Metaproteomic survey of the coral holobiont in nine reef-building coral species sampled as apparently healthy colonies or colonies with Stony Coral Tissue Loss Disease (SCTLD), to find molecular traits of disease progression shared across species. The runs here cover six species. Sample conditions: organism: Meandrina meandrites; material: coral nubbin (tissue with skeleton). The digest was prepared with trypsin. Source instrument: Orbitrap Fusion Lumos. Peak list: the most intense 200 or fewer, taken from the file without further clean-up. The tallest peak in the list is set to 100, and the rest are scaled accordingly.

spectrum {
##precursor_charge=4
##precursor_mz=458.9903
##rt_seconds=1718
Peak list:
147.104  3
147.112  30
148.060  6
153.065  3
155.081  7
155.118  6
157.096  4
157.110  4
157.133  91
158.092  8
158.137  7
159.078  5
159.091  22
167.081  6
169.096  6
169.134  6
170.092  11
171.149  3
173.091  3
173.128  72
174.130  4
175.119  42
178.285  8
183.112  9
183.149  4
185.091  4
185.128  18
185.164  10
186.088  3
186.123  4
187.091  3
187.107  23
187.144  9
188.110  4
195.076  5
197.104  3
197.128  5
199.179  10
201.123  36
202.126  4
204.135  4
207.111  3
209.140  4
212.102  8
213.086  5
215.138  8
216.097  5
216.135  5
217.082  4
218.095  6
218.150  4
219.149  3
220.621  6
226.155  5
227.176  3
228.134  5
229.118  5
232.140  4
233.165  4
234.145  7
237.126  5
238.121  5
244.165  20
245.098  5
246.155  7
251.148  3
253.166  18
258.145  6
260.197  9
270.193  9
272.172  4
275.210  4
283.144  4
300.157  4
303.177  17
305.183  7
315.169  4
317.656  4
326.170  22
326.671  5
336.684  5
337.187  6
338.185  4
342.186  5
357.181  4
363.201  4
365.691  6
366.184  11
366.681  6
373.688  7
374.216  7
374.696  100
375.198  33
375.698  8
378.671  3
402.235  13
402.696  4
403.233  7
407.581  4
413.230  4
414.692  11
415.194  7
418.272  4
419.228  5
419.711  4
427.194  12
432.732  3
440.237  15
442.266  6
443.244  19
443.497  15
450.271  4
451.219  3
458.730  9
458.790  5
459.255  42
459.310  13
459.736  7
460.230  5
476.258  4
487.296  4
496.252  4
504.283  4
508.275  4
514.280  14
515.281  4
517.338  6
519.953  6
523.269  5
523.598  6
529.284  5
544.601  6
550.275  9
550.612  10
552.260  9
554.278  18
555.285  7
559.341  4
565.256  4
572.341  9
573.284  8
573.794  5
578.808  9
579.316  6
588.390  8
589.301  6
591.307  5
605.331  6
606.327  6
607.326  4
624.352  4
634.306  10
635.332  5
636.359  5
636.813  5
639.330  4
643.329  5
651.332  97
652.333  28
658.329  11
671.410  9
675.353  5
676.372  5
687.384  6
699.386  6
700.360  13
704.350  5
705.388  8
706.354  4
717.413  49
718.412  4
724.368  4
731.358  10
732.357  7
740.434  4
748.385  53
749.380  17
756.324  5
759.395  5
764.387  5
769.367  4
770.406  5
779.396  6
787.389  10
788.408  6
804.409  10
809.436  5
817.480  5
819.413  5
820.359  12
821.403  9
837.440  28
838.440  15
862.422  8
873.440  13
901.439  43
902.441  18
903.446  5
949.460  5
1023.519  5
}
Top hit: AIIRPM(+15.99)WSNPPNHGAR 0.98
Chemical formula: C80H125N27O21S
Monoisotopic mass: 1831.9264 Da
Error: +3.1 ppm
Matched intensity: 37%
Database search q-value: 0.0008
Neutral mass: 1831.932 Da
Residues the ladder does not order: A1-I2, I3-W7
Assignments: y1 +R at 175.12 | y2 +A at 246.16 | y3 +G at 303.18 | y4 +H at 440.24 | y4^2 at 220.62 | y5 +N at 554.28 | y6 +P at 651.33 | y6^2 at 326.17 | y7 +P at 748.39 | y7^2 at 374.70 | y8 +N at 862.42 | y9 +S at 949.46 | y14^3 at 550.28 | b2 +AI at 185.13 | y1-17 at 158.09 | y6-17 at 634.31 | y6-17^2 at 317.66 | y7-17 at 731.36 | y7-17^2 at 366.18 | b4-17^2 at 219.15 | b15-17^2 at 821.40 | a2 at 157.13 | internal-II-28 at 199.18 | internal-NP at 212.10 | internal-II at 227.18 | internal-PM(+15.99) at 245.10 | internal-IR at 270.19 | internal-IRPM(+15.99) at 514.28 | imm W at 159.09 | a2 13C at 158.14 | y6^2 13C at 326.67 | y7^2 13C at 375.20 | y7^2 13C2 at 375.70 | internal-IRPM(+15.99) 13C at 515.28 | y14^3 13C at 550.61 | y5 13C at 555.29 | y6 13C at 652.33 | y7-17 13C at 732.36